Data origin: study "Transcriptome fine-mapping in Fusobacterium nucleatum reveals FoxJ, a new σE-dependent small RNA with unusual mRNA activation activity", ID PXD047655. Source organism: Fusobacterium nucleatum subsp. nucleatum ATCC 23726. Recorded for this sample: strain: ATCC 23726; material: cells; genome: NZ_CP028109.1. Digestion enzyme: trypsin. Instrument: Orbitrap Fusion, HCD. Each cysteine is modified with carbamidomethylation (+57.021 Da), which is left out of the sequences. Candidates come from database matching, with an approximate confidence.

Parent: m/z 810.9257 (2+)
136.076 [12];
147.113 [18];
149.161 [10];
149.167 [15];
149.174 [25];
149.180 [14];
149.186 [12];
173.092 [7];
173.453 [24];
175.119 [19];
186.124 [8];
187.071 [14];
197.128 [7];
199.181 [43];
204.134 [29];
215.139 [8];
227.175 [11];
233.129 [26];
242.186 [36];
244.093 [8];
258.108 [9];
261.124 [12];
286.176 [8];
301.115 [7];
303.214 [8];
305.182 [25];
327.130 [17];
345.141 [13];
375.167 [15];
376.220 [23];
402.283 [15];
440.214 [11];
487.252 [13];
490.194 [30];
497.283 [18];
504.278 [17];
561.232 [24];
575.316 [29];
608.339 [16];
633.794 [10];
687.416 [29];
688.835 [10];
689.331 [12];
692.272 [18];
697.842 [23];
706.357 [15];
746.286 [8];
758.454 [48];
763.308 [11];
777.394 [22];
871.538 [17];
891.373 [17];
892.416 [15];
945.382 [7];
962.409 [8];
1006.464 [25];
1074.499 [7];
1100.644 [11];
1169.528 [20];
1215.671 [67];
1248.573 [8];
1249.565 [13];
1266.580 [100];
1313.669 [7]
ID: ILKPYNDAMAQATGK (very high)
Mods: none; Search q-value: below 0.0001; Source protein: Autotransporter beta-domain protein (HMPREF0397_0488, D5RBA3); Protein positions: 1705-1719; Taxon: Fusobacterium nucleatum
Marked peaks: 147.113 (y1); 204.134 (y2); 305.182 (y3); 376.220 (y4); 504.278 (y5); 575.316 (y6); 706.357 (y7); 777.394 (y8); 892.416 (y9); 1006.464 (y10); 1169.528 (y11); 1266.580 (y12); 633.794 (y12 2+); 697.842 (y13 2+); 227.175 (b2); 186.124 (y2-H2O); 487.252 (y5-NH3); 689.331 (y7-NH3); 1248.573 (y12-H2O); 1249.565 (y12-NH3); 688.835 (y13-H2O 2+); 199.181 (a2); 173.092 (internal AT); 187.071 (internal DA); 233.129 (internal PY-CO); 242.186 (internal LK); 261.124 (internal PY); 301.115 (internal NDA); 375.167 (internal PYN); 490.194 (internal PYND); 561.232 (internal PYNDA); 692.272 (internal PYNDAM); 136.076 (imm. Y)